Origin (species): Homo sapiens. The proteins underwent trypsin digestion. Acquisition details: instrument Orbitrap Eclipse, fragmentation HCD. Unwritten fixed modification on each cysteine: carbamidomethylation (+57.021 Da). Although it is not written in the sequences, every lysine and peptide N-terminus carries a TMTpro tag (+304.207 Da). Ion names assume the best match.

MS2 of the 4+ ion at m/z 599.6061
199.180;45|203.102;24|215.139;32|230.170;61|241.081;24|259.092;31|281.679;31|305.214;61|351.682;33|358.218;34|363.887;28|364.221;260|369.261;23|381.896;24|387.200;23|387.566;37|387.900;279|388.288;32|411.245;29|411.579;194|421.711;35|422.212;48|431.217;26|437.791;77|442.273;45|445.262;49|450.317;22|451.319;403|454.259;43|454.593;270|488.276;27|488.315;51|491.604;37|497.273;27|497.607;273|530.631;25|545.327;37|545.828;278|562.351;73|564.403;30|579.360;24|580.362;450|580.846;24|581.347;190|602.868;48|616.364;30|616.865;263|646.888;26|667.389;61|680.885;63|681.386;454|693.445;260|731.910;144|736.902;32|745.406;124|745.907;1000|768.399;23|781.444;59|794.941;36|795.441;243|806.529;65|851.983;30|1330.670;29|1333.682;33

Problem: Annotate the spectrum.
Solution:
451.32: y1
580.36: y2
693.45: y3
806.53: y4
369.26: b1²⁺
437.79: b2²⁺
488.32: b3²⁺
545.83: b4²⁺
364.22: b4³⁺
581.35: b5²⁺
387.90: b5³⁺
616.87: b6²⁺
411.58: b6³⁺
681.39: b7²⁺
454.59: b7³⁺
745.91: b8²⁺
497.61: b8³⁺
795.44: b9²⁺
530.63: b9³⁺
851.98: b10²⁺
562.35: y2-H2O
281.68: y2-H2O²⁺
736.90: b8-H2O²⁺
241.08: EE-H2O internal
259.09: EE internal
305.21: whole tag

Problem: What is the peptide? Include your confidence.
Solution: KHTDAAEEVLLEK, probability 99%

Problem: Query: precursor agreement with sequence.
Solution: Calculated m/z: 599.6058; error: +0.5 ppm.

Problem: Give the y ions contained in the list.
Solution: y1, y2, y3 and y4.

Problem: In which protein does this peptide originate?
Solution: 3-hydroxyisobutyryl-CoA hydrolase, mitochondrial (HIBCH, Q6NVY1), residues 30 to 42.